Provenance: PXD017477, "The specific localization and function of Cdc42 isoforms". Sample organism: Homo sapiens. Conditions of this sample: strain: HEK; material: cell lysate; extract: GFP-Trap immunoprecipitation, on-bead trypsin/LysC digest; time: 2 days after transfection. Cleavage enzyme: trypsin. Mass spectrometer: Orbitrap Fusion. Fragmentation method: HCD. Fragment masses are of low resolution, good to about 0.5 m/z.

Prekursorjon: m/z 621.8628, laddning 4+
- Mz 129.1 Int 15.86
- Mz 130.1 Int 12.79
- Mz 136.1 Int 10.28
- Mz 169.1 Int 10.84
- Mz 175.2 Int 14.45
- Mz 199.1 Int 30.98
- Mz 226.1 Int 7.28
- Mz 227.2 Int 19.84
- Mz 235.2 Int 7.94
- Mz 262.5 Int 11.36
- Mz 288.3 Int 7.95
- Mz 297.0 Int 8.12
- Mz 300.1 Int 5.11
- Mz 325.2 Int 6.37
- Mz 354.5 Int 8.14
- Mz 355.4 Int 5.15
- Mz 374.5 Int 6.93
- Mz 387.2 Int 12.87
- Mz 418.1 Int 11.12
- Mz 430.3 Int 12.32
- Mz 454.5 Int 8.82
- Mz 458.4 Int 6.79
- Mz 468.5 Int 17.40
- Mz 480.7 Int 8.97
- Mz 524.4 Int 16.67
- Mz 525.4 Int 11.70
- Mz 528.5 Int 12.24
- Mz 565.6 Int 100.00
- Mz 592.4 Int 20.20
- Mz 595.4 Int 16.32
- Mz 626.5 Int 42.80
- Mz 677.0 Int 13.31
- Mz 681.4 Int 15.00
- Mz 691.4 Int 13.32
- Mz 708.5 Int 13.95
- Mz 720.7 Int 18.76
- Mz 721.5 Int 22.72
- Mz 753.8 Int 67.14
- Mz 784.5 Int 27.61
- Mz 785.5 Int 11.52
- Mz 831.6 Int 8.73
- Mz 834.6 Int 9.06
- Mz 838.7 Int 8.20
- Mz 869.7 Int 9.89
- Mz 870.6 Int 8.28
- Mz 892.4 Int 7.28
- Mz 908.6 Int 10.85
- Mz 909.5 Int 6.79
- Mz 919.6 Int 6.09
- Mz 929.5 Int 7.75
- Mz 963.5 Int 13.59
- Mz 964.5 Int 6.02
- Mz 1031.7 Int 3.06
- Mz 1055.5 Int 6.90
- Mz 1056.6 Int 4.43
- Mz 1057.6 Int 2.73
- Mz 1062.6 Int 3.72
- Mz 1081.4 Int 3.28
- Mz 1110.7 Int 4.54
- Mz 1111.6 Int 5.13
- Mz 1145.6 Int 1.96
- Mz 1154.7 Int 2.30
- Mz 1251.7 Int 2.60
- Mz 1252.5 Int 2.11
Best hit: LLPPGAVVAVGASGGKDSTVLAHVLR, probability 99%
Molecular formula: C111H190N32O32; Calculated monoisotopic mass: 2483.4224 Da; Matched intensity: 41%; Bonds covered: 14 of 25; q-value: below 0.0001; Observed mass: 2483.422 Da; Order not shown by the fragments: P4-V8, A9-V10, G11-A12, G14-K16, D17-S18, T19-V20
Interpreted peaks: 175.2 = y1, 199.1 = a2, 227.2 = b2, 288.3 = y2, 387.2 = y3, 480.7 = y14+++, 524.4 = y4, 595.4 = y5, 677.0 = y13++, 691.4 = y6-NH3, 708.5 = y6, 720.7 = y14++, 721.5 = y23+++, 753.8 = y24+++, 784.5 = y16++, 869.7 = y18++, 908.6 = y8, 909.5 = y8 M+1, 1081.4 = y23++, 1110.7 = y10